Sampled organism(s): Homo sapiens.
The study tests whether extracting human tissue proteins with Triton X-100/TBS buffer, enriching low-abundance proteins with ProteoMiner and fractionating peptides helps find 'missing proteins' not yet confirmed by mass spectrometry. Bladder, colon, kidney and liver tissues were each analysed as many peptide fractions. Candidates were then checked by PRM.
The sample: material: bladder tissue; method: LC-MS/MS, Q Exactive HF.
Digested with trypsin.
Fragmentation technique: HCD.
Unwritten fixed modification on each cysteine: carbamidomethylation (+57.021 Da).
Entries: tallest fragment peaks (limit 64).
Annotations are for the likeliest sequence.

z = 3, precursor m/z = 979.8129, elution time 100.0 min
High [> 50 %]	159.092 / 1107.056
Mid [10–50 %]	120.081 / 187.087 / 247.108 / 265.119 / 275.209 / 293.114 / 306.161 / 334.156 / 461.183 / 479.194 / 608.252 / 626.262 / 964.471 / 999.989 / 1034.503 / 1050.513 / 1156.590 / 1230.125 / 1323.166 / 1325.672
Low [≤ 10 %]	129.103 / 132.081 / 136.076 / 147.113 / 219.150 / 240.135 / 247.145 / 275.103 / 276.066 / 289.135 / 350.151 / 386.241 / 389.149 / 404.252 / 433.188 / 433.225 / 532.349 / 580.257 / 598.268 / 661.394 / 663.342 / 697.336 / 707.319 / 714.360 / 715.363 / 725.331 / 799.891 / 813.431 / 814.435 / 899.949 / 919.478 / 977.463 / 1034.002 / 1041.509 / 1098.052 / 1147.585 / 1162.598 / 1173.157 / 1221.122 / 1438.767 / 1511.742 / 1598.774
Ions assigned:
  120.081 imm. F
  129.103 y1-H2O
  136.076 imm. Y
  147.113 y1
  159.092 imm. W
  219.150 internal FV-CO
  247.145 internal FV
  265.119 a2
  275.103 b2-H2O
  275.209 y2
  293.114 b2
  306.161 internal WF-CO
  334.156 internal WF
  350.151 internal YW
  386.241 y3-H2O
  404.252 y3
  433.225 internal WFV
  461.183 b3-H2O
  479.194 b3
  532.349 y4
  598.268 a4
  608.252 b4-H2O
  626.262 b4
  661.394 y5
  697.336 a5
  707.319 b5-H2O
  725.331 b5
  799.891 y12²⁺
  899.949 y14²⁺
  919.478 y7
  964.471 y15²⁺
  999.989 y16²⁺
  1034.503 y8
  1041.509 y17-H2O²⁺
  1050.513 y17²⁺
  1098.052 y18-H2O²⁺
  1107.056 y18²⁺
  1147.585 y19-H2O²⁺
  1156.590 y19²⁺
  1162.598 y9
  1221.122 y20-H2O²⁺
  1230.125 y20²⁺
  1323.166 y21²⁺
  1325.672 y10
  1511.742 y11
  1598.774 y12
Candidates, best first:
#1 EYWFVLTAESLSWYKDEEEKEKK: confident, 99%
Molecular formula: C137H197N29O43 | Calculated mass: 2936.4120 Da | Precursor error: +1.7 ppm | Source protein: Dynamin-2 (DNM2, P50570) | Protein's organism: Homo sapiens | Neutral mass: 2936.417 Da | Order not shown by the fragments: E1-Y2, S10-L11